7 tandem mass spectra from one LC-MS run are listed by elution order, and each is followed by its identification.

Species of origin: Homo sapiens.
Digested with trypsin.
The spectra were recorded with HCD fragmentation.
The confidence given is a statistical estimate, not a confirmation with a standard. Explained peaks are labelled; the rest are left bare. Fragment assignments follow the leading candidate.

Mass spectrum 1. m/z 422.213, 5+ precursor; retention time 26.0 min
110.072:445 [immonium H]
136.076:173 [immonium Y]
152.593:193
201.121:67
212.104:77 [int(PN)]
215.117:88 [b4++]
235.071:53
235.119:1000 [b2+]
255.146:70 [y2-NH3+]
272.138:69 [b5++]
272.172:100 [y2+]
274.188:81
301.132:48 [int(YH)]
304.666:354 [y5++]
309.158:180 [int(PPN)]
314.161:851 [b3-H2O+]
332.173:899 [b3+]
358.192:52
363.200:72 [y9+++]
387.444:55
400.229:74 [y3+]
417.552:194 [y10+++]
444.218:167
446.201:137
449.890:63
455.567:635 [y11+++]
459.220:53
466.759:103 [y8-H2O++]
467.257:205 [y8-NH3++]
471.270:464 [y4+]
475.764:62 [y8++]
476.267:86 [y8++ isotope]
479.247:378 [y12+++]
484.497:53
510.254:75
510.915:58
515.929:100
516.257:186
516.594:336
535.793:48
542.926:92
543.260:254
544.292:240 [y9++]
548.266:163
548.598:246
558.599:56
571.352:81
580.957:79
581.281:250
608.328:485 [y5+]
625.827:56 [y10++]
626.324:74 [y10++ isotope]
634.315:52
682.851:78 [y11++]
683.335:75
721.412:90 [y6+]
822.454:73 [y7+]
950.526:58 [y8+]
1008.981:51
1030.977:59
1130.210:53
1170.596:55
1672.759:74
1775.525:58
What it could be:
#1 HPPPNQANYHQTLHAQPR via the M+1 peak: fairly confident
Theoretical neutral mass: 2105.0304 Da

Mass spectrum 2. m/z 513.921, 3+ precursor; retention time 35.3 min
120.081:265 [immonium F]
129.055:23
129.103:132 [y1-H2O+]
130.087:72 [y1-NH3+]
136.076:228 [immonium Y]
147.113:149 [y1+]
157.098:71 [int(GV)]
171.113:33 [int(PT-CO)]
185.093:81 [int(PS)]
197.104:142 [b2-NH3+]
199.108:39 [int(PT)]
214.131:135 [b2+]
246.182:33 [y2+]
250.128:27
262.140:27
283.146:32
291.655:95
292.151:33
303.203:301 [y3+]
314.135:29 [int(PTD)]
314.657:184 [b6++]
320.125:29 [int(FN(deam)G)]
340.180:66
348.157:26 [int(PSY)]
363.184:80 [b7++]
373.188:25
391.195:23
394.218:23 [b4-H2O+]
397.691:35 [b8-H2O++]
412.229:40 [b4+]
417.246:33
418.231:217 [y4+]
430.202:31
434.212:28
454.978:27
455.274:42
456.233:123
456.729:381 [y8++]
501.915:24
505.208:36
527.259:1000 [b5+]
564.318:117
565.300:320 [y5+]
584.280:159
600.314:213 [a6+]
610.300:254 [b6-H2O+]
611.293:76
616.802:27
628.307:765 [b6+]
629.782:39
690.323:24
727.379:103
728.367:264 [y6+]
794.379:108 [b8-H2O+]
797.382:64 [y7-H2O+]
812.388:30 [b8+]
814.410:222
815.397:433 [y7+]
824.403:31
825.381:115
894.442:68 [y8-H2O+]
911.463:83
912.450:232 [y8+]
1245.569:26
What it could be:
#1 GRPTDTPSYFN(deam)GVK: confident
Theoretical neutral mass: 1538.7365 Da

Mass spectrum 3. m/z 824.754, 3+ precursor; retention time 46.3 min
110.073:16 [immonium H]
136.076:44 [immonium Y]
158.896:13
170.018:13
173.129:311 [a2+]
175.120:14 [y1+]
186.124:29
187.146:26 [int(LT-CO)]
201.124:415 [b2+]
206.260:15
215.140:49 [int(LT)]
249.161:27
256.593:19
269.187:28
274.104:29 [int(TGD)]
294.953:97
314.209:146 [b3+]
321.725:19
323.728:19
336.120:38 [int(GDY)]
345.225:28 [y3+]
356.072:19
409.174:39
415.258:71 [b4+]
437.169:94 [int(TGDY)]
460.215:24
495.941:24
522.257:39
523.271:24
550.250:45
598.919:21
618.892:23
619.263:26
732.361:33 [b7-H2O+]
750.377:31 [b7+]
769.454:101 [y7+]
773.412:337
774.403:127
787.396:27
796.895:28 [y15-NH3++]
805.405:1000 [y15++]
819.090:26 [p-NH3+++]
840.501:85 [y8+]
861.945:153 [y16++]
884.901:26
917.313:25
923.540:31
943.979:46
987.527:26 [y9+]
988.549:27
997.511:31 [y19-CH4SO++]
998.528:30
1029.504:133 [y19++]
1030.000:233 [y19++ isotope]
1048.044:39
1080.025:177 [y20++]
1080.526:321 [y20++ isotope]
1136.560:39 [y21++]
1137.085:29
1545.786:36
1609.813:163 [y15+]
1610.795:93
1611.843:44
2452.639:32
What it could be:
#1 SLLTGDYIPGTETHM(ox)APEVVLGR: fairly confident
Theoretical neutral mass: 2471.2366 Da

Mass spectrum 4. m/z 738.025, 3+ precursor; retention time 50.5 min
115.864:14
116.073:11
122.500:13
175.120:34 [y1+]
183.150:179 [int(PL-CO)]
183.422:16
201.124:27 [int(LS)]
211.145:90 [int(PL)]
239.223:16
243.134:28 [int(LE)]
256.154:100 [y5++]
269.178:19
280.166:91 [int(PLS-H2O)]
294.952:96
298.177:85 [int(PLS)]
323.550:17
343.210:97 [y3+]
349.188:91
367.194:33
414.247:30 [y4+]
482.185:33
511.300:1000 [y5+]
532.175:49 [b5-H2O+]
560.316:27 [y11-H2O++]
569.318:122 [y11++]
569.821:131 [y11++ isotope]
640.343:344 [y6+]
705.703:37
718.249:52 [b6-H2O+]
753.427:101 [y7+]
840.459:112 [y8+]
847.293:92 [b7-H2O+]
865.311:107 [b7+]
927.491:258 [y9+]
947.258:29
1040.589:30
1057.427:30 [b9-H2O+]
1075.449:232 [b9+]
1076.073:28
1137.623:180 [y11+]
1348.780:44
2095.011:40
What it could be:
#1 EESGM(ox)WEPLPLSSLEPAPAR: confident
Theoretical neutral mass: 2211.0518 Da

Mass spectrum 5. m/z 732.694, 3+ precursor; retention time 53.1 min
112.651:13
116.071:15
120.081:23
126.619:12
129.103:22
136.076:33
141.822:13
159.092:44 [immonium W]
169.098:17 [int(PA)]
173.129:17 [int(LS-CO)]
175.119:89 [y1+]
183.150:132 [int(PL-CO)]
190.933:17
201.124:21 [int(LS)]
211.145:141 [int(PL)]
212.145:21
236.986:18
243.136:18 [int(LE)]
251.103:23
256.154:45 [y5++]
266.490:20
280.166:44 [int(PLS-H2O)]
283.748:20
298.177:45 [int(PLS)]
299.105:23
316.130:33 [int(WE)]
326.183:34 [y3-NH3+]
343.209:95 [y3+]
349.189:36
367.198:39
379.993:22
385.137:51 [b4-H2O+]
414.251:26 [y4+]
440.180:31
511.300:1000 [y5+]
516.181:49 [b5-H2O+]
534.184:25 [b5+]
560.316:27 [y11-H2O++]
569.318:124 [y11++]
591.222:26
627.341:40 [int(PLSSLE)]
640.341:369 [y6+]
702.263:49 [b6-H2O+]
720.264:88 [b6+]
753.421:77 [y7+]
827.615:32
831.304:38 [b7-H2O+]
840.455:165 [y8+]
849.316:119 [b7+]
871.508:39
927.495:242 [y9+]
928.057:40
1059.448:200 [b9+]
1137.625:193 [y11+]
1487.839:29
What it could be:
#1 EESGMWEPLPLSSLEPAPAR: confident
Theoretical neutral mass: 2195.0569 Da

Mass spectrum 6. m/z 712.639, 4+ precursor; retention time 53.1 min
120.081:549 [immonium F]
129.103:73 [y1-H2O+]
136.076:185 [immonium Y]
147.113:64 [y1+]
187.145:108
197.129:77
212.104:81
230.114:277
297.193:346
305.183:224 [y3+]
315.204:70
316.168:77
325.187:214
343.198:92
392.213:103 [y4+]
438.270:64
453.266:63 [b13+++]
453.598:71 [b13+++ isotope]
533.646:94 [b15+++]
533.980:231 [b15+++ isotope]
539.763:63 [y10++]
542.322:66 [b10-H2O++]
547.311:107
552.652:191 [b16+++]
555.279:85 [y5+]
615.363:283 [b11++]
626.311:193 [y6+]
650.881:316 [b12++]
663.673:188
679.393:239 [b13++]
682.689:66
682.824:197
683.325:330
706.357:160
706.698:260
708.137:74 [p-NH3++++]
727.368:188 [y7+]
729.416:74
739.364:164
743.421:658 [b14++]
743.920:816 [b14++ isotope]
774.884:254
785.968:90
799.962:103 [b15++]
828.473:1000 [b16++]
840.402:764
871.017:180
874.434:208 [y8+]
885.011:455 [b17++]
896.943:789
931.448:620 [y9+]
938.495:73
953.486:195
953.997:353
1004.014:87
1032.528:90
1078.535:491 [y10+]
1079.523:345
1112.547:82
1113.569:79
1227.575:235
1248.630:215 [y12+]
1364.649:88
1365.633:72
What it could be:
#1 RVGRIVFVSSQAGQLGLFGFTAYSASK via the M+1 peak: fairly confident
Theoretical neutral mass: 2845.5239 Da

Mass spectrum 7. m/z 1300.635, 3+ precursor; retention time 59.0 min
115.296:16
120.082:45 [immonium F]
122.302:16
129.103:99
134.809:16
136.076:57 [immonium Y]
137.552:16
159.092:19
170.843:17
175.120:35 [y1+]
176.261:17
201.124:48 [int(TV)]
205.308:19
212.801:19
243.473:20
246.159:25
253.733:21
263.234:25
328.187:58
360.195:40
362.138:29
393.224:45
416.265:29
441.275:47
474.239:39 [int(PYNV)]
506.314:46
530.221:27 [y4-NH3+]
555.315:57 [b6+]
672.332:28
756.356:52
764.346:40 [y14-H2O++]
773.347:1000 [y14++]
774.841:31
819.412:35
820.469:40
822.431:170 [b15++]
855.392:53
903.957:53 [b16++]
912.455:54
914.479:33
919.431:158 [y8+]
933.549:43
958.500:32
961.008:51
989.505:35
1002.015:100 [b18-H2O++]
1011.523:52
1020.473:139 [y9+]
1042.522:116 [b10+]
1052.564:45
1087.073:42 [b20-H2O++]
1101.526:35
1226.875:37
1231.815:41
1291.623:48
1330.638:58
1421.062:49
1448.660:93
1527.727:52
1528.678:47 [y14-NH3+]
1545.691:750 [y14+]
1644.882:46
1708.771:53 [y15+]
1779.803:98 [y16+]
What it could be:
#1 GLAEALQMEVKPYNVYITVAYPPDTDTPGFAEENR via the M+1 peak: fairly confident
Theoretical neutral mass: 3897.8771 Da